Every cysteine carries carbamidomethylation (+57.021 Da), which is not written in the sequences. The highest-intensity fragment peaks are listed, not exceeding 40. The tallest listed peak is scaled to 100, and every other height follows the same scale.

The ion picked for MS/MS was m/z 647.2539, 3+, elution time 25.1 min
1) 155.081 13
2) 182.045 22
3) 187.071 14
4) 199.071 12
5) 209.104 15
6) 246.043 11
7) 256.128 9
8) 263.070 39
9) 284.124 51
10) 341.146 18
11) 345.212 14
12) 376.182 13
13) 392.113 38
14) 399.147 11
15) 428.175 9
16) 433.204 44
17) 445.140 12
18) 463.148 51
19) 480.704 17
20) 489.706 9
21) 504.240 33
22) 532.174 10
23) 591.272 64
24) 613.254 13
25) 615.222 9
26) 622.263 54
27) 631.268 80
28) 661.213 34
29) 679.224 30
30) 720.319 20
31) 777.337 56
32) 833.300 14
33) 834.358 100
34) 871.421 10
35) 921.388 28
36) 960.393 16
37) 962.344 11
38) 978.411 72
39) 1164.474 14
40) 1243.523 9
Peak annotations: 376.182 is y4, 433.204 is y5 +G, 504.240 is y6 +A, 591.272 is y7 +S, 720.319 is y8 +E, 777.337 is y9 +G, 834.358 is y10 +G, 921.388 is y11 +S, 978.411 is y12 +G, 489.706 is y12^2, 1164.474 is y14 +GE, 631.268 is y15^2 +P, 263.070 is b2 +DM(ox), 392.113 is b3 +E, 463.148 is b4 +A, 679.224 is b6 +SE, 833.300 is b8 +PG, 962.344 is b9 +E, 960.393 is y12-18, 480.704 is y12-18^2, 1243.523 is y15-18, 622.263 is y15-18^2, 199.071 is b2-64, 399.147 is b4-64, 445.140 is b4-18, 532.174 is b5-18, 615.222 is b6-64, 661.213 is b6-18, 155.081 is internal-PG, 187.071 is internal-GE, 284.124 is internal-EPG, 341.146 is internal-PGEG, 428.175 is internal-PGEGS
Ranked matches:
  DM(ox)EASEPGEGSGGESAGGGDK	near certain
Molecular formula: C73H114N22O38S; Intensity explained: 91%; Cleavages seen: 15 of 20; Protein's organism: Homo sapiens; Precursor neutral mass: 1938.740 Da; Order taken from the database: D1-M2, S5-E6, G18-K21

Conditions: Sample species: Homo sapiens. Digestion was done with trypsin. The data were collected using HCD fragmentation.